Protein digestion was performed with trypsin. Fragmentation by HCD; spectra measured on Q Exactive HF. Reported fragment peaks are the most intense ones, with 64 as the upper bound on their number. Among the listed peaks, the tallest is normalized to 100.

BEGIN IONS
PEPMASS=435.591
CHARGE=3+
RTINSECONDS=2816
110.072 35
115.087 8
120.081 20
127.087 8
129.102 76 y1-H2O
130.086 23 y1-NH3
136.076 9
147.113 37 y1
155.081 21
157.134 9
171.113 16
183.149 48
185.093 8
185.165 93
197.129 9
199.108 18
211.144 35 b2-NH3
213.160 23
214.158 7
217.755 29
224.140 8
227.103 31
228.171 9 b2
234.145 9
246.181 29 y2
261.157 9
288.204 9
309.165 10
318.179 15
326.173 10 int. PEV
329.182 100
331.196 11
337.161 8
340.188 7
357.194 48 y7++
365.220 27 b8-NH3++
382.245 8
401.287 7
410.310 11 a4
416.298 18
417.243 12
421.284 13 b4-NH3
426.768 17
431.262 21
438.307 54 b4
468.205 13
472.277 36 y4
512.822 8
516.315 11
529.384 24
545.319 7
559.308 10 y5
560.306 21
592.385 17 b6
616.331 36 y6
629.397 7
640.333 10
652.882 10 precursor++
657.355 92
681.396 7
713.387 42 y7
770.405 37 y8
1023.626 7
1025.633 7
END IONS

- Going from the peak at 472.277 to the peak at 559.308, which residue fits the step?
  The interval measures 87.031 and matches serine (S), residue mass 87.032.

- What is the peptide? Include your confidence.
  KVPLPGPGSPEVK (prob. 99%)

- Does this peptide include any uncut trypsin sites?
  The sequence shows 1: after K1.

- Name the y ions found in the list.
  y1, y2, y4, y5, y6, y7 and y8.

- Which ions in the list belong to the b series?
  b2, b4 and b6.